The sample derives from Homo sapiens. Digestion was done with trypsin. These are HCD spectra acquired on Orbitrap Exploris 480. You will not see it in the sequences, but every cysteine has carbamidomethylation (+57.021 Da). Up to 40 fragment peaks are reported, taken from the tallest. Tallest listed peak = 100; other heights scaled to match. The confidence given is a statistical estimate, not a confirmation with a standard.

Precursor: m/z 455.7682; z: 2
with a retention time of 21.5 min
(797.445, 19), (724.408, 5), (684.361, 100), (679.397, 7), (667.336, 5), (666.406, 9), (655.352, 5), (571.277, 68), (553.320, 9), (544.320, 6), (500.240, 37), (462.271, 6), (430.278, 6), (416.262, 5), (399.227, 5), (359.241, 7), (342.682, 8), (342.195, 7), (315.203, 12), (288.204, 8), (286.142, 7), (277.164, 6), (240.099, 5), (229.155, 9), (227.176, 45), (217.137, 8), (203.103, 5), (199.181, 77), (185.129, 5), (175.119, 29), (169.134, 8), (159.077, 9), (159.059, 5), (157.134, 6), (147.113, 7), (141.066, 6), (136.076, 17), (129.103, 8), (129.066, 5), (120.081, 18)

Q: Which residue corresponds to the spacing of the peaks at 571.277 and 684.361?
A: The two peaks differ by 113.084; this matches leucine or isoleucine (L/I), residue mass 113.084.

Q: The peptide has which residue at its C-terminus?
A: Arginine, R.

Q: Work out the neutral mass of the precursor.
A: 909.522 Da, obtained as 2 × (m/z − 1.00728).

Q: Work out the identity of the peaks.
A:
129.066,internal-AG
157.134,internal-LA-28
175.119,y1
185.129,internal-LA
199.181,a2
227.176,b2
286.142,y5(2+)
342.682,y6(2+)
399.227,y7(2+)
500.240,y4
571.277,y5
667.336,y6-17
684.361,y6
797.445,y7

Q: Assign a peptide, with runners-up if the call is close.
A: LLLAGMHR (99%)